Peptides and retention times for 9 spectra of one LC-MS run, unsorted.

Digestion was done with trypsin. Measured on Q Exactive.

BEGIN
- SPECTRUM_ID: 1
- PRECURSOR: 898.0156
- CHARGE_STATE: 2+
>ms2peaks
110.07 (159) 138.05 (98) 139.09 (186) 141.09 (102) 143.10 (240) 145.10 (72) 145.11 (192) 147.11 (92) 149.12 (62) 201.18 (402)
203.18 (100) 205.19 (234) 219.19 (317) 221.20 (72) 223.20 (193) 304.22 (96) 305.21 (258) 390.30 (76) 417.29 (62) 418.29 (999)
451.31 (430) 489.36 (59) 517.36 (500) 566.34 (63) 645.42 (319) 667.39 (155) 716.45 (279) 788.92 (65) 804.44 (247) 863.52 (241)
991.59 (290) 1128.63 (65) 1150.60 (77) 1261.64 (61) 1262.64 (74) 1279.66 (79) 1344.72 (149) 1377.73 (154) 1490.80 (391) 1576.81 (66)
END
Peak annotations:
y1 +K(+304.21) 451.31
y2 +D 566.34
y4 +HT 804.44
y7 +AFQ 1150.60
y9 +VQ 1377.73
b1 +(+304.21)-L 418.29
b2 +V 517.36
b3 +Q 645.42
b4 +A 716.45
b5 +F 863.52
b7 +QH 1128.63
y8-NH3 1261.64
a1 390.30
a2 489.36
imm. H 110.07
intact tag 305.21
y8-NH3 isotope 1262.64
Match: (+304.21)-LVQAFQHTDK(+304.21), 0.99
RT: 28.7 min

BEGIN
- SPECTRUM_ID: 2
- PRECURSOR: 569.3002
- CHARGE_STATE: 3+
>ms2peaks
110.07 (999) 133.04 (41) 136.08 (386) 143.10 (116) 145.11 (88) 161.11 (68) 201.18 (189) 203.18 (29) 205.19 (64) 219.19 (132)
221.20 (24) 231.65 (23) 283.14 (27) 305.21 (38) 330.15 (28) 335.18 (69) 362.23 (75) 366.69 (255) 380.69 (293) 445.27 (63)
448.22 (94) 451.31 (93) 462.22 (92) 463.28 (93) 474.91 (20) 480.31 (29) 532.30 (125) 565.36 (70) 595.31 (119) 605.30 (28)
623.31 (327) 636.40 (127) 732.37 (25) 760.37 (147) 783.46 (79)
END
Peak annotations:
y1 +K(+304.21) 451.31
y2 +N 565.36
y3 +A 636.40
y4 +F 783.46
b1 +(+304.21)-G 362.23
b2 +T 463.28
b3 +C(+57.02) 623.31
b4 +H 760.37
b4++ 380.69
b5++ +Y 462.22
b2-H2O 445.27
b3-H2O 605.30
a3 595.31
a4 732.37
imm. H 110.07
imm. C(cam) 133.04
imm. Y 136.08
intact tag 305.21
Match: (+304.21)-GTC(+57.02)HYFANK(+304.21), 0.99
RT: 11.3 min

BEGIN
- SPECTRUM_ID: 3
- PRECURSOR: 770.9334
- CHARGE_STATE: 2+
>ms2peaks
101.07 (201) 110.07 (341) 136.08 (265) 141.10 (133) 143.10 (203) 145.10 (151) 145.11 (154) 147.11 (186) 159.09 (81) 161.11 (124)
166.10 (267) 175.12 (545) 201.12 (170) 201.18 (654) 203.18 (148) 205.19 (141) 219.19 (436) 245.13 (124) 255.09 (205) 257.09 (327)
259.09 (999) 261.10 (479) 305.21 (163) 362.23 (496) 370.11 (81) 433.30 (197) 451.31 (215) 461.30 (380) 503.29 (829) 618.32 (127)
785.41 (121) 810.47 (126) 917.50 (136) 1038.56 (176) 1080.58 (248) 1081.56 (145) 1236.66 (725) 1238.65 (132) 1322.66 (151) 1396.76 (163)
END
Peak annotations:
y1 +R 175.12
y4 +QLS 503.29
y5 +D 618.32
y8 +SVI 917.50
y9 +Y 1080.58
b1 +(+304.21)-G 362.23
b2 +V 461.30
b5 +YSV 810.47
b7 +ID 1038.56
y2-NH3 245.13
a2 433.30
imm. Q 101.07
imm. Y 136.08
intact tag 305.21
Match: (+304.21)-GVYSVIDQLSR, 0.99
RT: 54.1 min

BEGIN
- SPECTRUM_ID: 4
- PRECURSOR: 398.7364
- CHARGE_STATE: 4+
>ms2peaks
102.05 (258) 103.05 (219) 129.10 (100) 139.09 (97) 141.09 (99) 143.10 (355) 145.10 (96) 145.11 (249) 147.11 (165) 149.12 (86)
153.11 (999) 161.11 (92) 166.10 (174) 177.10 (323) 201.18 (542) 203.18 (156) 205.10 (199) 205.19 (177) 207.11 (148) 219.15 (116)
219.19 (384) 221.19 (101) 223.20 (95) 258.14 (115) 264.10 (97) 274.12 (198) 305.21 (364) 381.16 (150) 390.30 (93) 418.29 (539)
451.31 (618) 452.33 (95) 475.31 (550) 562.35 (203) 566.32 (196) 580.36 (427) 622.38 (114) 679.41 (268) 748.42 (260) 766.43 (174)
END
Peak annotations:
y1 +K(+304.21) 451.31
y2 +E 580.36
b1 +(+304.21)-I 418.29
b2 +G 475.31
b3 +F 622.38
b4 +G 679.41
b5 +S 766.43
y2-H2O 562.35
b5-H2O 748.42
a1 390.30
imm. E 102.05
intact tag 305.21
Match: (+304.21)-IGFGSFVEK(+304.21), 0.95
RT: 43.2 min

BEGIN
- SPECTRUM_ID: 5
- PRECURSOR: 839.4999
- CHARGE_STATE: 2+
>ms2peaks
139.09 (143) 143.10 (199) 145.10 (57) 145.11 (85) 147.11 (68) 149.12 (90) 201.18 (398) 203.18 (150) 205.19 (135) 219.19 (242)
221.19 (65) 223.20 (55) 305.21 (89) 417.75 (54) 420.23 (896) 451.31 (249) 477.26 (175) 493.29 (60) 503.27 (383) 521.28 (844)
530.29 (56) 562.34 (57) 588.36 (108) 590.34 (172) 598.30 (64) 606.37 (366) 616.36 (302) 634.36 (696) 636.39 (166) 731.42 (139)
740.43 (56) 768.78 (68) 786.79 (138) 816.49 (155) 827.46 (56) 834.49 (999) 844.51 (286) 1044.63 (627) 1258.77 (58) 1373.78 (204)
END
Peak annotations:
y1 +K(+304.21) 451.31
y4 +GGA 636.39
y6 +PT 834.49
y6++ 417.75
y8 +PI 1044.63
y10 +TI 1258.77
b1 +(+304.21)-D 420.23
b2 +T 521.28
b3 +I 634.36
b4 +P 731.42
b5 +I 844.51
y3-NH3 562.34
y6-H2O 816.49
b2-H2O 503.27
b3-H2O 616.36
a2 493.29
a3 606.37
intact tag 305.21
Match: (+304.21)-DTIPIPTGGAK(+304.21), 0.99
RT: 23.4 min

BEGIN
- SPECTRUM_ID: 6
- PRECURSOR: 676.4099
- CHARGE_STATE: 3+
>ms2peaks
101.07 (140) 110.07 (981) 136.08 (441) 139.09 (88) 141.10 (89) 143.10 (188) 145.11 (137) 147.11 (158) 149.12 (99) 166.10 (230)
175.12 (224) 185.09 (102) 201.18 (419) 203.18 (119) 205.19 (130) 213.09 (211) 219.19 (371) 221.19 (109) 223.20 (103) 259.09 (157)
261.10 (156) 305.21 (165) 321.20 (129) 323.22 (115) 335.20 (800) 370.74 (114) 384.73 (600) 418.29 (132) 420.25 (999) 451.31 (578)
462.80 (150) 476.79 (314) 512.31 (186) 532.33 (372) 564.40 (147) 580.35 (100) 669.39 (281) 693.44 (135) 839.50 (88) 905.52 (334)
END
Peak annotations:
y1 +K(+304.21) 451.31
y2 +E 580.35
y3 +L 693.44
y5 +PD 905.52
b1 +(+304.21)-L 418.29
b2 +N 532.33
b3 +H 669.39
b3++ 335.20
b4++ +V 384.73
b5 +A 839.50
b5++ 420.25
b6++ +I 476.79
b7++ +A 512.31
PD-CO internal 185.09
PD internal 213.09
imm. H 110.07
intact tag 305.21
Match: (+304.21)-LNHVAIAVPDLEK(+304.21), 0.99
RT: 42.0 min

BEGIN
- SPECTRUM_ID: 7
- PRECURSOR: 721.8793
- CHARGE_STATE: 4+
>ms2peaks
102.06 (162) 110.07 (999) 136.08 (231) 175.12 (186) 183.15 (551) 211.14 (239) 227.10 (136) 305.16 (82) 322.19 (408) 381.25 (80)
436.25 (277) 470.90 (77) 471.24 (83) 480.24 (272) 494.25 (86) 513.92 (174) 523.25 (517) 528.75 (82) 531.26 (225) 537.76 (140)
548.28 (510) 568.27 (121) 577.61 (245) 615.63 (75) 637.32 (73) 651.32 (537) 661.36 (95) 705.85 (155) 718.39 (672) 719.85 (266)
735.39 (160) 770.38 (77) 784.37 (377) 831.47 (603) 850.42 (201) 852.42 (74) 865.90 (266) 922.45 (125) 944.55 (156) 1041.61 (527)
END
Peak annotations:
y1 +R 175.12
y2 +F 322.19
y4 +PE 548.28
y5 +L 661.36
y6 +G 718.39
y7 +L 831.47
y8 +I 944.55
y9 +P 1041.61
b1 +(+304.21)-M 436.25
b4 +IAD 735.39
b5 +D 850.42
b6++ +H 494.25
b7++ +S 537.76
b9++ +LN 651.32
b10++ +H 719.85
b10+++ 480.24
b11++ +E 784.37
b11+++ 523.25
b12++ +Y 865.90
b12+++ 577.61
b13++ +L 922.45
y2-NH3 305.16
y4-NH3 531.26
b7-H2O++ 528.75
LP-CO internal 183.15
LP internal 211.14
PE internal 227.10
PILG internal 381.25
imm. E 102.06
imm. H 110.07
imm. Y 136.08
Match: (+304.21)-MIADDHSLNHEYLPILGLPEFR, 0.99
RT: 56.1 min

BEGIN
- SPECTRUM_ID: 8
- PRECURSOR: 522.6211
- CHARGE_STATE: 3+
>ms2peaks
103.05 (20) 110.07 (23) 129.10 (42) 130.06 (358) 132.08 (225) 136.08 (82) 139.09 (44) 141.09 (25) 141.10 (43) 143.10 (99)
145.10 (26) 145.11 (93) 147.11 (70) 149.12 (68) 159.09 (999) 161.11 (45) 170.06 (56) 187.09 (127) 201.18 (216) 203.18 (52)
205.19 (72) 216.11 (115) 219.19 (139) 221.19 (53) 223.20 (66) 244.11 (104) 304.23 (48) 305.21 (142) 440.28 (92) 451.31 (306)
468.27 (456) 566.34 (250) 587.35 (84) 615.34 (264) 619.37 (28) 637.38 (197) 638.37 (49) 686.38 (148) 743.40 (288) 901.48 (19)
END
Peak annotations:
y1 +K(+304.21) 451.31
y2 +D 566.34
y3 +A 637.38
b1 +(+304.21)-Y 468.27
b2 +F 615.34
b3 +A 686.38
b4 +G 743.40
y3-H2O 619.37
a1 440.28
a2 587.35
GW-CO internal 216.11
GW internal 244.11
imm. Y 136.08
imm. W 159.09
intact tag 305.21
Match: (+304.21)-YFAGWADK(+304.21), 0.99
RT: 41.1 min

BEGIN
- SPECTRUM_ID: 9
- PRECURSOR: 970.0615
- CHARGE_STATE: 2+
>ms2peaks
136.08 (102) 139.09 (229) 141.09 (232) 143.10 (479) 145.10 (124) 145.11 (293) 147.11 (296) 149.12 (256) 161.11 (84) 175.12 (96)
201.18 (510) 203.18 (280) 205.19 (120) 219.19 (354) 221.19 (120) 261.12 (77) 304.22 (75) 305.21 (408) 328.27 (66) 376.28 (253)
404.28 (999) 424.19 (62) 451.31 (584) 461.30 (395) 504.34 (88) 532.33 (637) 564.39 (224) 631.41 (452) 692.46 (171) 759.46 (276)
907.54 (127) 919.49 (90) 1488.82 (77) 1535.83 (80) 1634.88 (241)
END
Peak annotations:
y1 +K(+304.21) 451.31
y2 +L 564.39
y4 +GA 692.46
y7 +GGT 907.54
y13 1535.83
b1 +(+304.21)-V 404.28
b2 +G 461.30
b3 +A 532.33
b4 +V 631.41
b5 +Q 759.46
b6 +C(+57.02) 919.49
b13 1488.82
a1 376.28
a3 504.34
intact tag 305.21
Match: (+304.21)-VGAVQC(+57.02)LGGTGALK(+304.21), 0.99
RT: 33.1 min